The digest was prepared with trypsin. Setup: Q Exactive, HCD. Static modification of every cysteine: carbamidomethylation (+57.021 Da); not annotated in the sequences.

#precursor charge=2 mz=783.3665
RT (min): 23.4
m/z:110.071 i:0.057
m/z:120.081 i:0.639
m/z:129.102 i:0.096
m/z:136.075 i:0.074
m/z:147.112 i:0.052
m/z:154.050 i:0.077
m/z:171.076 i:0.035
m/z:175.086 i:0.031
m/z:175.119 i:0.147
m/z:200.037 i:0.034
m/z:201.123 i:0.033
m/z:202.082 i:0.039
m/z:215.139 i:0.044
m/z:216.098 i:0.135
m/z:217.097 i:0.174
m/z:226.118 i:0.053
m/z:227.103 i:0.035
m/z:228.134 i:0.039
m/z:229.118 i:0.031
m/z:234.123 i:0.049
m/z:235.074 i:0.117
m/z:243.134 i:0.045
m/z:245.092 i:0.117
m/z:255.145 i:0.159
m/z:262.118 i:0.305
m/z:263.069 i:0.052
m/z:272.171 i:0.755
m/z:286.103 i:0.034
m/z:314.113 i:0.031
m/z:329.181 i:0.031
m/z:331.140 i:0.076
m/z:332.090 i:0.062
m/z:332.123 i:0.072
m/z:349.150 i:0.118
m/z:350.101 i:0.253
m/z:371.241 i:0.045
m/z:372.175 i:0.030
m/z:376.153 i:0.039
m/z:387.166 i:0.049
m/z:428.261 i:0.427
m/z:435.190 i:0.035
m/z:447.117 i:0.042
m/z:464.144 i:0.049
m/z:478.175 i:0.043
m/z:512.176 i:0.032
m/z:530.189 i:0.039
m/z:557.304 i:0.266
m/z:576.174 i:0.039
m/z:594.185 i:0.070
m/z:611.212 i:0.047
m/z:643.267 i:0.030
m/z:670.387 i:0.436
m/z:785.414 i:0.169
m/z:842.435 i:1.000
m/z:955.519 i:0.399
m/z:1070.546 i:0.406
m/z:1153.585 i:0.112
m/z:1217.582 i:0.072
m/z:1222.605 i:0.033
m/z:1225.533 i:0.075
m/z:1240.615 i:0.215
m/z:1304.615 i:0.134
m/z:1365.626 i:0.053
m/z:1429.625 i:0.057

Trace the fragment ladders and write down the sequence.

The 2+ precursor ion, m/z 783.3665, has neutral mass 1564.718 Da.

y ions in order from the C-terminus, measured from water plus a proton (19.018):
y1 175.119: +156.101 = R
y2 272.171: +97.052 = P
y3 371.241: +99.070 = V
y4 428.261: +57.020 = G
y5 557.304: +129.043 = E
y6 670.387: +113.083 = L/I
y7 785.414: +115.027 = D
y8 842.435: +57.021 = G
y9 955.519: +113.084 = L/I
y10 1070.546: +115.027 = D
y11 1217.582: +147.036 = M(+15.99)
y12 1304.615: +87.033 = S
Step from the last y ion to MH+: 261.11 = tentatively F + N, order unknown

b fragments, read from the N-terminus, starting with one proton (1.007):
b2 262.118: +261.111 = tentatively F + N, order unknown
b3 349.150: +87.032 = S
b5 611.212: +262.062 = tentatively D + M(+15.99), or M + M, order unknown

These singly charged ions give only part of the sequence: {261.111}SM[Oxidation]DLGDLEGVPR. Read L as L or I.

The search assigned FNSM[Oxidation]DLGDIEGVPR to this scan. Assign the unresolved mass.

261.111 = FN (calculated 261.111)
Peptide mass: 1564.719 Da (calculated).

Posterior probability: 99%
Fragment ions: 120.081 = Imm-F | 175.119 = y1 | 201.123 = int(DL-CO) | 202.082 = int(NS) | 215.139 = int(IE-CO) | 229.118 = int(DL) | 234.123 = a2 | 235.074 = int(SM[Oxidation]) | 243.134 = int(IE) | 245.092 = b2-NH3 | 255.145 = y2-NH3 | 262.118 = b2 | 263.069 = int(M[Oxidation]D) | 272.171 = y2 | 331.140 = b3-H2O | 332.090 = int(SM[Oxidation]D-H2O) | 332.123 = b3-NH3 | 349.150 = b3 | 350.101 = int(SM[Oxidation]D) | 371.241 = y3 | 376.153 = int(M[Oxidation]DL) | 428.261 = y4 | 464.144 = int(NSM[Oxidation]D) | 478.175 = b4-H2O | 557.304 = y5 | 594.185 = b5-NH3 | 611.212 = b5 | 670.387 = y6 | 785.414 = y7 | 842.435 = y8 | 955.519 = y9 | 1070.546 = y10 | 1153.585 = y11-CH4SO | 1217.582 = y11 | 1240.615 = y12-CH4SO | 1304.615 = y12